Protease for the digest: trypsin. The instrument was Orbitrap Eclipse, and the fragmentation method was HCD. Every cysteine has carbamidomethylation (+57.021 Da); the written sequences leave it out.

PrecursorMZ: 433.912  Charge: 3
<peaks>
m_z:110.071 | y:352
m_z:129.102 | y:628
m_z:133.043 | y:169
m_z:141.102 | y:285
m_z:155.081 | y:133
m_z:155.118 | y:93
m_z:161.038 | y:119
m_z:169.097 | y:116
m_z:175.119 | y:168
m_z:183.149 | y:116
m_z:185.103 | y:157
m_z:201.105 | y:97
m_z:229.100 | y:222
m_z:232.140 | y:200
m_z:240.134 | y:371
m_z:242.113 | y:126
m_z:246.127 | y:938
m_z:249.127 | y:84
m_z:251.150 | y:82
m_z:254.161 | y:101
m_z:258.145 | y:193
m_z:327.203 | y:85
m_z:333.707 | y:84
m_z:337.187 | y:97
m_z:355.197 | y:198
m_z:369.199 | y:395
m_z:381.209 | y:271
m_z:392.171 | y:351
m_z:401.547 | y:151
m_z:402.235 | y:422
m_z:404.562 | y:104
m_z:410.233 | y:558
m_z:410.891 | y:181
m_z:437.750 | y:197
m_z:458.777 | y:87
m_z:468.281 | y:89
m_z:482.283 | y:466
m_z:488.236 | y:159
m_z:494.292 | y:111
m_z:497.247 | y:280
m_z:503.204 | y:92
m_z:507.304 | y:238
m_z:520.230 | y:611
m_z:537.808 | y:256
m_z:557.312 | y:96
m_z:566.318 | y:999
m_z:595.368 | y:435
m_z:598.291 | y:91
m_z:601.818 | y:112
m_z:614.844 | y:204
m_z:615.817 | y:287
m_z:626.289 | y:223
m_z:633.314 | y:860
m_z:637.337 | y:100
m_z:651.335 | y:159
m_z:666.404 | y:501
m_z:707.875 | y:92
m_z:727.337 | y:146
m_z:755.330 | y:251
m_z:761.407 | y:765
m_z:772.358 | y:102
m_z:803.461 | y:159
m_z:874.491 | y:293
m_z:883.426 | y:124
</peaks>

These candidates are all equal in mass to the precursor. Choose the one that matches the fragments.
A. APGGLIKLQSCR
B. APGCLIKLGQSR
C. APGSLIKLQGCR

It's C: APGSLIKLQGCR.

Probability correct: 99%
Ions assigned:
  175.12 y1
  392.17 y3
  520.23 y4
  633.31 y5
  761.41 y6
  381.21 y6^2+
  874.49 y7
  437.75 y7^2+
  494.29 y8^2+
  537.81 y9^2+
  566.32 y10^2+
  614.84 y11^2+
  410.23 y11^3+
  169.10 b2
  503.20 y4-17
  557.31 y10-18^2+
  141.10 a2
  240.13 int(GSL-18)
  242.11 int(PGS)
  258.15 int(GSL)
  355.20 int(PGSL)
  468.28 int(PGSLI)
  133.04 C(cam) immonium
Likely interfering peptide: CLPRQDEEKPLHALLHGR [z=5] - y2 232.14, y3 369.20, y4 482.28, y5 595.37, y6 666.40, y7 803.46